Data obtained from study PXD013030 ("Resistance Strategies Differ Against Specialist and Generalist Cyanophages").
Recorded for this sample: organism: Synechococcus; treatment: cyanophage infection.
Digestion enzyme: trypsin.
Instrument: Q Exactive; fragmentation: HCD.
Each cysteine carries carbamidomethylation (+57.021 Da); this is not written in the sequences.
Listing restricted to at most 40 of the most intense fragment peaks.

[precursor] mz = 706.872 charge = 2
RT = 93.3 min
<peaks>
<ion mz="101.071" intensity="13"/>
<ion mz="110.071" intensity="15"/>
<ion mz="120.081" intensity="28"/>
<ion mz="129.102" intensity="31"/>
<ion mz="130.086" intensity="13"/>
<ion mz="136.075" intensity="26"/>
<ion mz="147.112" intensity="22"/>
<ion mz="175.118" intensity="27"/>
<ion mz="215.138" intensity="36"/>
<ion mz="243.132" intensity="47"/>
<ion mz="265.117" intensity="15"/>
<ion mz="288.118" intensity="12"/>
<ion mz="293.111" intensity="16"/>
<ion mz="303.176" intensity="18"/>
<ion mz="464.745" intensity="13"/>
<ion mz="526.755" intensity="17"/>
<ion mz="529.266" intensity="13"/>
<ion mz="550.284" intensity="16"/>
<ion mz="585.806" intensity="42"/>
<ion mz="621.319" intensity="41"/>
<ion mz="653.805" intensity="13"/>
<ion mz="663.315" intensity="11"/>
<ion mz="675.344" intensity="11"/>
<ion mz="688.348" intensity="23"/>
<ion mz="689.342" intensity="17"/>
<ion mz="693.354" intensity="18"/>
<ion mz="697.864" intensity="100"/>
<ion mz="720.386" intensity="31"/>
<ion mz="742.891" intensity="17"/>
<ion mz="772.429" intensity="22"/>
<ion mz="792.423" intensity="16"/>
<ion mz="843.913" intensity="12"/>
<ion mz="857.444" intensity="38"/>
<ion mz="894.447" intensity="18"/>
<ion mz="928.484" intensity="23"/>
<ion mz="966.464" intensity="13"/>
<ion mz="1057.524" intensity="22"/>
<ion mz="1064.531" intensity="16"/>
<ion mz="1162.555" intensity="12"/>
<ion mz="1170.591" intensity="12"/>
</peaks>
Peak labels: precursor-H2O²⁺ at 697.86 | b2 at 243.13 | y12²⁺ at 585.81 | y7 at 621.32 | y9 at 857.44 | a2 at 215.14 | y1-H2O at 129.10 | y8 at 720.39 | y10 at 928.48 | y11 at 1057.52 | y1 at 147.11 | b6 at 693.35 | b7 at 792.42 | y6 at 550.28 | imm H at 110.07 | y10²⁺ at 464.75 | y1-NH3 at 130.09 | y11²⁺ at 529.27 | b6-H2O at 675.34
Possible identities:
- ELLEAHVAATGSSK, probability 99%
Modified residues: none | Chemical formula: C60H101N17O22 | Calculated mass: 1411.7307 Da | Matched intensity: 60% | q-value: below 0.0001 | Observed mass: 1411.729 Da | Order taken from the database: E1-L2, A9-S13